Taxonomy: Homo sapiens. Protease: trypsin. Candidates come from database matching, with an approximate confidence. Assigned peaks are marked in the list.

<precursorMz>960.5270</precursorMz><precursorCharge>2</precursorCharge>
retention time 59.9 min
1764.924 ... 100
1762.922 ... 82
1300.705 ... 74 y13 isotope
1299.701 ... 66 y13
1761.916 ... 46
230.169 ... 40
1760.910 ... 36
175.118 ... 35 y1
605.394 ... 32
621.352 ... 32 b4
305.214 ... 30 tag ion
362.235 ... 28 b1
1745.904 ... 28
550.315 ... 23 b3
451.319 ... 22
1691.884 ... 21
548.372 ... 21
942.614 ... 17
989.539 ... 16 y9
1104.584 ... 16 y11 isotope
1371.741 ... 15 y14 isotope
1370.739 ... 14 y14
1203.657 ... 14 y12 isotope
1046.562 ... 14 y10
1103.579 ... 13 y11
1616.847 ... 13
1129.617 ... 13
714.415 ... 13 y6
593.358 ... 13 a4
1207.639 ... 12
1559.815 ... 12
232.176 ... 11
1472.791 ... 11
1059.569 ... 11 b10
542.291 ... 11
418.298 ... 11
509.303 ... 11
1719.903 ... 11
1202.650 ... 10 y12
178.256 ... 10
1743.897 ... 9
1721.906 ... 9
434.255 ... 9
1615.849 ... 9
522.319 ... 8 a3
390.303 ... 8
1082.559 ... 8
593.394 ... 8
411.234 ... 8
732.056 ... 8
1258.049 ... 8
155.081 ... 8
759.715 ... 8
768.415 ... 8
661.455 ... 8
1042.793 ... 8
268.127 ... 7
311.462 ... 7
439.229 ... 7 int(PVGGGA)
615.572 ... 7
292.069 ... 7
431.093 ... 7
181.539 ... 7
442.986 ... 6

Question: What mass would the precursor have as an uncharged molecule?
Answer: 1919.039 Da; that is (m/z − 1.00728) times 2.

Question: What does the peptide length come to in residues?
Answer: Length: 17 residues.

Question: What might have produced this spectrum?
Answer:
* [TMTpro]-GSTAPVGGGAFPTIVER (prob. 99%)

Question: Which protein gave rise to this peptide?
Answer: Protein disulfide-isomerase A6 (PDIA6, Q15084), residues 393 to 409.